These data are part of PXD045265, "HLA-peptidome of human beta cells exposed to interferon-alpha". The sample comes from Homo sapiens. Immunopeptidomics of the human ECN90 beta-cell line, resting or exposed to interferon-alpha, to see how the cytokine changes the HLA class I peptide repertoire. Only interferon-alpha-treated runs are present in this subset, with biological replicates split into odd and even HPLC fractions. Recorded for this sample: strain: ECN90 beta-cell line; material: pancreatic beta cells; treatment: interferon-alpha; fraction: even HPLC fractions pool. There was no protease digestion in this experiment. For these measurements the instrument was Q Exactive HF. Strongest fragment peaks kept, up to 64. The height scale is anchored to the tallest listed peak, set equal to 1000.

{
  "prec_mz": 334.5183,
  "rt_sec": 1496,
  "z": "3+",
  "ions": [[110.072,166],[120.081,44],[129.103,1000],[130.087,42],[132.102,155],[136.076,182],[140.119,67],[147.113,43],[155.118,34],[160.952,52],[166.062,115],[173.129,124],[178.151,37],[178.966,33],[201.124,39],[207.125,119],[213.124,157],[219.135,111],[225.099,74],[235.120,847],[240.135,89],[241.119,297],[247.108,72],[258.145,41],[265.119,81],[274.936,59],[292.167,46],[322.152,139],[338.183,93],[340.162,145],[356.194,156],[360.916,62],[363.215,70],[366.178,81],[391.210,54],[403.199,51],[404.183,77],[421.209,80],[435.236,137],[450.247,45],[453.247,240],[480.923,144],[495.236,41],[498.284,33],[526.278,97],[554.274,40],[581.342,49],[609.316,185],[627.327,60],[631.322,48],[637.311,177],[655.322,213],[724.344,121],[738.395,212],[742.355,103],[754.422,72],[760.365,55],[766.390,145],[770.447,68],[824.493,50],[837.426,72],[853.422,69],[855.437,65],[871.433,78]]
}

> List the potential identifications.
KEYKPHSI
Match probability: 99%

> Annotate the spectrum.
110.072  immonium H
132.102  y1+
136.076  immonium Y
201.124  y2-H2O+
219.135  y2+
240.135  b2-H2O+
241.119  b2-NH3+
258.145  b2+
322.152  int PHS
338.183  y3-H2O+
356.194  y3+
363.215  int KPH
403.199  b3-H2O+
404.183  b3-NH3+
421.209  b3+
435.236  y4-H2O+
450.247  int KPHS
453.247  y4+
526.278  int YKPH
581.342  y5+
766.390  b6-NH3+
853.422  b7-NH3+
855.437  y7-H2O+

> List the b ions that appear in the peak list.
b2 and b3.

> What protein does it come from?
Lysine-specific demethylase 5C (KDM5C, P41229), residues 188 to 195 (other genes whose proteins hold it: 1).